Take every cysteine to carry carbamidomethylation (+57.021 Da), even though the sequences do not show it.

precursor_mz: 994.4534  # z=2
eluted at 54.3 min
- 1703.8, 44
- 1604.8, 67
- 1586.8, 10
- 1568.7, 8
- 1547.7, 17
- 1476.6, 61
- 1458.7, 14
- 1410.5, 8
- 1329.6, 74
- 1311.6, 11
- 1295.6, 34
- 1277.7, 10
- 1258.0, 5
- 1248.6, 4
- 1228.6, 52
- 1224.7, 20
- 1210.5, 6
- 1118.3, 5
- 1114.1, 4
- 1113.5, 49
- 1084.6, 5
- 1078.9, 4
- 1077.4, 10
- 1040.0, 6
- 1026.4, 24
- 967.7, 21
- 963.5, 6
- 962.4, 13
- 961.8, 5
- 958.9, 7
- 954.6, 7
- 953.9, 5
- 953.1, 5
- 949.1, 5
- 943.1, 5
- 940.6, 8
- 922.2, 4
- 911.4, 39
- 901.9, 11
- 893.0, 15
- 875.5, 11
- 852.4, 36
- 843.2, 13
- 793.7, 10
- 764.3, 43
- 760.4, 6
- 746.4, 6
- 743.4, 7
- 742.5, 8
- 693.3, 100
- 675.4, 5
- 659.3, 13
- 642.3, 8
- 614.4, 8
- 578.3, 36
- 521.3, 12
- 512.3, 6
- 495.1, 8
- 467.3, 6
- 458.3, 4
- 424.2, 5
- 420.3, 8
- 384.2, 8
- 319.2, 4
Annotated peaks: {"319.2": "y3", "420.3": "y4", "521.3": "y5", "578.3": "y6", "693.3": "y7", "764.3": "y8", "911.4": "y9", "1026.4": "y10", "1113.5": "y11", "1228.6": "y12", "1329.6": "y13", "1476.6": "y14", "1547.7": "y15", "1604.8": "y16", "1703.8": "y17", "852.4": "y17++", "901.9": "y18++", "384.2": "b4", "512.3": "b6", "659.3": "b7", "760.4": "b8", "875.5": "b9", "962.4": "b10", "1077.4": "b11", "1224.7": "b12", "1295.6": "b13", "1410.5": "b14", "1568.7": "b16", "675.4": "y7-H2O", "746.4": "y8-H2O", "1210.5": "y12-H2O", "1311.6": "y13-H2O", "1458.7": "y14-H2O", "893.0": "y18-H2O++", "424.2": "b5-NH3", "642.3": "b7-NH3", "742.5": "b8-H2O", "1277.7": "b13-H2O", "963.5": "b10 iso1"}
Possible peptides:
1. NAVVGAFTDSDFAN(+0.98)GTTGSR (very high, 99%)
Modified residues: deamidation on N14
Formula: C83H126N24O33
Calculated mass: 1986.8919 Da
Precursor error: +0.2 ppm
Backbone bonds with an ion: 16 of 19
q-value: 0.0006
Observed mass: 1986.892 Da
Order not shown by the fragments: N1-A2, G18-R20

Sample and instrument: Protein cleavage by trypsin. Fragment masses are of low resolution, good to about 0.5 m/z.